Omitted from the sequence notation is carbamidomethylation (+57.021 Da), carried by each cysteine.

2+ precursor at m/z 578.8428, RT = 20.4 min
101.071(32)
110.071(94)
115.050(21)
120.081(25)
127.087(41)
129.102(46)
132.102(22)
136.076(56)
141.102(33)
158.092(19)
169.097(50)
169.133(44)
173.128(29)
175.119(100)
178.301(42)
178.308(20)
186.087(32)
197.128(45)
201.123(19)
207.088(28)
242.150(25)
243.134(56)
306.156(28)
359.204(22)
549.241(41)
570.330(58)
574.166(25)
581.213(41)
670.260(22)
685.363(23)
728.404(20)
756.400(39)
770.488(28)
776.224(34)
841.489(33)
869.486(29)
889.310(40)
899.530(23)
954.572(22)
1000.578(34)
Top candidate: RTEIANALIR
Certainty: secure, 99%
Mods: none; Molecular formula: C49H89N17O15; Calculated monoisotopic mass: 1155.6724 Da; Share of listed intensity explained: 30%; Bond coverage: 7 of 9; Observed mass: 1155.671 Da; Order not fixed by the main ion series: I4-N6
Fragment assignments:
  158.092 y1-NH3
  175.119 y1
  359.204 a3
  570.330 prec-NH3++
  685.363 b6
  728.404 a7
  756.400 b7
  770.488 y7
  841.489 a8
  869.486 b8
  899.530 y8
  1000.578 y9

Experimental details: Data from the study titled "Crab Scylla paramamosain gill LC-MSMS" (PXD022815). Biological source: Scylla paramamosain. The proteins were cleaved with trypsin. For these measurements the instrument was Orbitrap Fusion Lumos and fragmentation was done by HCD.